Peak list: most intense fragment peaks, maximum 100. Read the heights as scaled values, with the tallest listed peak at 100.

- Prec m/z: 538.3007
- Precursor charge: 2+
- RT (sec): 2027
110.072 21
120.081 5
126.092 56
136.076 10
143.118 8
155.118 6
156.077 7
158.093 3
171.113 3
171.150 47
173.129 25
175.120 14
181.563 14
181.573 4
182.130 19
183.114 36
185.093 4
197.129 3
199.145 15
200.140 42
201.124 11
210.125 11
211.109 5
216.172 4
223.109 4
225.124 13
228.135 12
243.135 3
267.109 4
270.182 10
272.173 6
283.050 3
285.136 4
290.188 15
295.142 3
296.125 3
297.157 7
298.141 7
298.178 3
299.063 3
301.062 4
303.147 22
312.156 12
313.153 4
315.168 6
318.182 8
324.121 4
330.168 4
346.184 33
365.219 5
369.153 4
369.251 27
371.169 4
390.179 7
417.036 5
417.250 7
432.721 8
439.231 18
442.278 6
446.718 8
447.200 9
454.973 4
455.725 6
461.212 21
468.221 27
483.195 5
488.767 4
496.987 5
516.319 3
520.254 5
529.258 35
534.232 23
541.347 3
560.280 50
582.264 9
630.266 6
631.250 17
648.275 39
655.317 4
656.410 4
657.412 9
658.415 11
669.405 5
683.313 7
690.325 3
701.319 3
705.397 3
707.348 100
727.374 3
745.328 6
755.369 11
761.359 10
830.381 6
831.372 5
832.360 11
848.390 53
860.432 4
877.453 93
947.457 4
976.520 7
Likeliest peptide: VVK(ac)FVDGNR, probability 99%
Molecular formula: C48H78N14O14 | Theoretical neutral mass: 1074.5822 Da | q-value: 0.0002 | Source protein: Cytoplasmic tRNA 2-thiolation protein 1 (NCS6, P53088) | Location: 299-307 | Species: Saccharomyces cerevisiae | Neutral mass: 1074.587 Da | Stretches of unproven order: G7-N8
Peaks accounted for:
  120.081 Imm-F
  126.092 Imm-K(ac)-NH3
  143.118 Imm-K(ac)
  158.093 y1-NH3+
  171.150 a2+
  175.120 y1+
  199.145 b2+
  346.184 y3+
  369.251 b3+
  417.250 VK(ac)F internal
  439.231 y7++
  461.212 y4+
  488.767 y8++
  516.319 b4+
  560.280 y5+
  690.325 y6-NH3+
  707.348 y6+
  860.432 y7-NH3+
  877.453 y7+
  976.520 y8+

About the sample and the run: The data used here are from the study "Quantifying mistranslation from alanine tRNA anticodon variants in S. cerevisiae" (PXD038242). The sample comes from Saccharomyces cerevisiae. The sample: material: cells; medium: medium lacking leucine and uracil. Peptides were generated by digestion with trypsin. Run on Orbitrap Eclipse, fragmented with HCD.